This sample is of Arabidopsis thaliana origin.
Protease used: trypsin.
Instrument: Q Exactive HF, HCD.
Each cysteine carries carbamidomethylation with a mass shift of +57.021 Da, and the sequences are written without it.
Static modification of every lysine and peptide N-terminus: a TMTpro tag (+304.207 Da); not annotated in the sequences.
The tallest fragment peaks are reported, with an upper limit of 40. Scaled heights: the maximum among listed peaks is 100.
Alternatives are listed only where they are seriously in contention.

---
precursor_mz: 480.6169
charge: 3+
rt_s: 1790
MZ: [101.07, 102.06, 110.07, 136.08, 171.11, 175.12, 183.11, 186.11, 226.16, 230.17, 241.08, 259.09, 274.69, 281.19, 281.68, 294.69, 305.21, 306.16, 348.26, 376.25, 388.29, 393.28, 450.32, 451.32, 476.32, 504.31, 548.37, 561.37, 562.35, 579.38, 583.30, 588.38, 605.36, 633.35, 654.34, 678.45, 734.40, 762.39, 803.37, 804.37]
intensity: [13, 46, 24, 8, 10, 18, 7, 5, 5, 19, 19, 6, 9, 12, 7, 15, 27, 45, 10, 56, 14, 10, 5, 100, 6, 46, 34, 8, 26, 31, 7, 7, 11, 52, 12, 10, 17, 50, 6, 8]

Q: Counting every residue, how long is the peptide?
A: Length: 7 residues.

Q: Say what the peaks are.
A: 451.32 (y1 +K), 226.16 (y1^2+), 579.38 (y2 +Q), 678.45 (y3 +V), 376.25 (b1 +A), 504.31 (b2 +Q), 633.35 (b3 +E), 762.39 (b4 +E), 561.37 (y2-18), 562.35 (y2-17), 281.68 (y2-17^2+), 348.26 (a1), 476.32 (a2), 605.36 (a3), 734.40 (a4), 241.08 (internal EE-18), 259.09 (internal EE), 101.07 (Imm-Q), 102.06 (Imm-E), 305.21 (intact tag)

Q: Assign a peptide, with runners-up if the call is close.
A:
1. AQEEVQK - almost certain

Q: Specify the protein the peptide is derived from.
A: Patellin-1 (PATL1, Q56WK6), residues 2 to 8 (not unique: other genes encoding it, 4).

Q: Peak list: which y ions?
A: y1, y2 and y3.